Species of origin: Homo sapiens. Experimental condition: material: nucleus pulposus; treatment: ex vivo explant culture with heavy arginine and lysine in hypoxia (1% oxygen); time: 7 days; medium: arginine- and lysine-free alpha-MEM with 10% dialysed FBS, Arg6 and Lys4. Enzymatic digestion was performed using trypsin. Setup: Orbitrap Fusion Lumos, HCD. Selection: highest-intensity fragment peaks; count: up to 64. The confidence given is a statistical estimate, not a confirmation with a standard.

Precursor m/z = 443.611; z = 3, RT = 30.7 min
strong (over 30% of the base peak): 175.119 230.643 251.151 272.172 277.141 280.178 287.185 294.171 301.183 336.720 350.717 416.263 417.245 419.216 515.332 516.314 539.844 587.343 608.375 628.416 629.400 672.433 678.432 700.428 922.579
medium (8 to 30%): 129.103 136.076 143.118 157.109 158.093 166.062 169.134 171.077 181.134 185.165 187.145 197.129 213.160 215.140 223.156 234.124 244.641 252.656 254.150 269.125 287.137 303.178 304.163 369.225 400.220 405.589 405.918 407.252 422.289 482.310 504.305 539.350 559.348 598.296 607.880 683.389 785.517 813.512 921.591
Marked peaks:
| m/z | ion |
|---|---|
| 175.119 | y(1) |
| 516.314 | y(4) |
| 700.428 | b(6) |
| 629.400 | y(5) |
| 608.375 | y(10)^2+ |
| 417.245 | y(3) |
| 539.844 | y(9)^2+ |
| 672.433 | a(6) |
| 922.579 | y(8) |
| 350.717 | b(6)^2+ |
| 301.183 | b(5)^2+ |
| 294.171 | int(HR) |
| 251.151 | b(2) |
| 407.252 | b(3) |
| 405.918 | y(10)^3+ |
| 185.165 | int(VI-CO) |
| 813.512 | b(7) |
| 252.656 | b(4)^2+ |
| 785.517 | a(7) |
| 158.093 | y(1)-NH3 |
| 304.163 | y(2) |
| 197.129 | int(PV) |
| 213.160 | int(VI) |
| 223.156 | a(2) |
| 169.134 | int(PV-CO) |
| 504.305 | b(4) |
| 157.109 | y(1)-H2O |
| 287.137 | y(2)-NH3 |
| 400.220 | y(3)-NH3 |
Ranked matches:
* LHRPPVIVLQ(deam)R: 99%
Elemental formula: C61H105N19O14
Intensity explained: 54%
Bonds covered: 10 of 10
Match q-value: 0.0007
Source protein: Serine protease HTRA1 (HTRA1, Q92743)
Protein positions: 142-152